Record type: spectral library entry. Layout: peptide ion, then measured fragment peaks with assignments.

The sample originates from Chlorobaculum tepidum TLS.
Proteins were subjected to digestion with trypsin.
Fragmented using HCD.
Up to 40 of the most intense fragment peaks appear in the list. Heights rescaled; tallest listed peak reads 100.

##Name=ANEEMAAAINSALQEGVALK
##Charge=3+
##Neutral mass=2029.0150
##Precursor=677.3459
m_z: 1242.71 relInt: 16 id: y12 / m_z: 1129.62 relInt: 53 id: y11 /
m_z: 1112.60 relInt: 26 id: y11-NH3 / m_z: 1015.58 relInt: 48 id: y10 /
m_z: 928.55 relInt: 43 id: y9 / m_z: 907.41 relInt: 100 /
m_z: 905.98 relInt: 18 / m_z: 857.51 relInt: 86 id: y8 /
m_z: 810.36 relInt: 16 / m_z: 788.33 relInt: 36 id: b8 /
m_z: 771.30 relInt: 33 id: b8-NH3 / m_z: 744.43 relInt: 64 id: y7 /
m_z: 727.40 relInt: 40 id: y7-NH3 / m_z: 726.41 relInt: 12 id: y7-H2O /
m_z: 717.29 relInt: 27 id: b7 / m_z: 700.26 relInt: 21 id: b7-NH3 /
m_z: 660.35 relInt: 14 / m_z: 646.25 relInt: 17 id: b6 /
m_z: 629.23 relInt: 15 id: b6-NH3 / m_z: 616.37 relInt: 45 id: y6 /
m_z: 487.32 relInt: 41 id: y5 / m_z: 454.21 relInt: 13 /
m_z: 444.17 relInt: 14 id: b4 / m_z: 427.15 relInt: 18 id: b4-NH3 /
m_z: 369.18 relInt: 15 / m_z: 331.23 relInt: 40 id: y3 /
m_z: 315.13 relInt: 25 id: b3 / m_z: 298.10 relInt: 17 id: b3-NH3 /
m_z: 273.12 relInt: 13 id: internal-NSA / m_z: 260.20 relInt: 22 id: y2 /
m_z: 259.09 relInt: 13 id: internal-EE / m_z: 244.09 relInt: 20 id: internal-NE /
m_z: 233.16 relInt: 16 / m_z: 228.13 relInt: 23 id: internal-IN /
m_z: 219.08 relInt: 14 / m_z: 214.12 relInt: 14 id: internal-AAA /
m_z: 202.08 relInt: 17 id: internal-NS / m_z: 201.12 relInt: 14 /
m_z: 186.09 relInt: 45 id: b2 / m_z: 185.13 relInt: 15 id: internal-AI
$$$$
Match probability: 0.99